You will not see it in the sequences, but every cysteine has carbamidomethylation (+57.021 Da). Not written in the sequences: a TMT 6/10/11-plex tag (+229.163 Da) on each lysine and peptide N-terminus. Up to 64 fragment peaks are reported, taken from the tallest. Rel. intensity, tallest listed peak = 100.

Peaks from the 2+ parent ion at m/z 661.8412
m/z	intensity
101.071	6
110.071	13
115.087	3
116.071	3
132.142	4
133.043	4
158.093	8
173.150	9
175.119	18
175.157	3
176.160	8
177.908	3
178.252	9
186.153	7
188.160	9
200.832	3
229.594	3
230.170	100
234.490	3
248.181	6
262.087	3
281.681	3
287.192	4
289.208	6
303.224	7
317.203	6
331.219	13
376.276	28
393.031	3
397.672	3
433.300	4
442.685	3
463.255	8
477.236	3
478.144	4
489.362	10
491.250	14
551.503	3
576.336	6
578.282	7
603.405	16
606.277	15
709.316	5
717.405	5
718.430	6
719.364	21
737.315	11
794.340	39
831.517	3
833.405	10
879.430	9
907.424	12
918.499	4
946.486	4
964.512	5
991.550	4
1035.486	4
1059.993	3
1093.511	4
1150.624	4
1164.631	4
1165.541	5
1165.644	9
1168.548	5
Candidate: SCEMGLQLR, almost certain, 99%
Modifications: only the fixed ones; Precursor error: -0.5 ppm; Matched intensity: 45%; Source protein: Exosome complex component RRP41 (EXOSC4, Q9NPD3); Location: 96-104; Neutral mass: 1321.668 Da
Ion assignments:
- tag ion, 230.170
- b5, 794.340
- y1, 175.119
- b3, 606.277
- b6, 907.424
- b4, 737.315
- a6, 879.430
- y1-17, 158.093
- a3, 578.282
- a1, 289.208
- immonium Q, 101.071
- b1, 317.203
- y6, 717.405
- b7, 1035.486
- immonium C(cam), 133.043
- internal-CEMG, 478.144
- b2, 477.236

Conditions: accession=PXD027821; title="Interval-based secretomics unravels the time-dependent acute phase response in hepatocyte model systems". Biological source: Homo sapiens. Recorded for this sample: material: secretome (cell culture supernatant). Proteolysis: trypsin. Instrument: Q Exactive.